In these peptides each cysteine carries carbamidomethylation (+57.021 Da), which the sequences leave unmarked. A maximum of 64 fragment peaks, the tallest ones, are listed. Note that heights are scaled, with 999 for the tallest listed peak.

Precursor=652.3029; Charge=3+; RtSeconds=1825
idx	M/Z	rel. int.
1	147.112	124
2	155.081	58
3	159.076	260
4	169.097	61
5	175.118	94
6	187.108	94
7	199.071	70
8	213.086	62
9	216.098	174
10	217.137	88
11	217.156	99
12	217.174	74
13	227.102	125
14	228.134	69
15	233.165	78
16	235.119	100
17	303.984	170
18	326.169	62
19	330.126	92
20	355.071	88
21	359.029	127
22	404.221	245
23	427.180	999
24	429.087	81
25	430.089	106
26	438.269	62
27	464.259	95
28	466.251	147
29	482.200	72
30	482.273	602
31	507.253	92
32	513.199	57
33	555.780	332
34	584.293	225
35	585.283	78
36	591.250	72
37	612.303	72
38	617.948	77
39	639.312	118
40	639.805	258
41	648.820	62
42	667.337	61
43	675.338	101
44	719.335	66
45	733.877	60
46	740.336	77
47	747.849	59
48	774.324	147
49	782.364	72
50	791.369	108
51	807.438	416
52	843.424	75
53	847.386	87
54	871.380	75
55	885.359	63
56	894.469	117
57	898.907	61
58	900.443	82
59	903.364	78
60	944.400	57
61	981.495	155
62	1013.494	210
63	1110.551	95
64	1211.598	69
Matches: {"SASQSGPETESSPLDPHTK": "99%"}
Chemical formula: C80H127N23O34
Calculated mass: 1953.8916 Da
Explained intensity: 35%
Bond coverage: 11 of 18
Residues whose order the peaks leave open: S1-A2, S3-Q4, P7-E8, P13-D15, P16-T18
Annotated peaks: 147.112: y1, 482.273: y4, 807.438: y7, 404.221: y7++, 894.469: y8, 981.495: y9, 1110.551: y10, 555.780: y10++, 1211.598: y11, 719.335: y13++, 747.849: y14++, 791.369: y15++, 898.907: y17++, 159.076: b2, 464.259: y4-H2O, 782.364: y15-H2O++, 326.169: PLD internal

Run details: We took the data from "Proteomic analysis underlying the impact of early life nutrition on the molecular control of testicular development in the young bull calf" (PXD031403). The sample was taken from Bos taurus. Experimental condition: material: testes parenchyma. The proteins had been digested by trypsin. The spectra come from Q Exactive, and fragmentation was by HCD.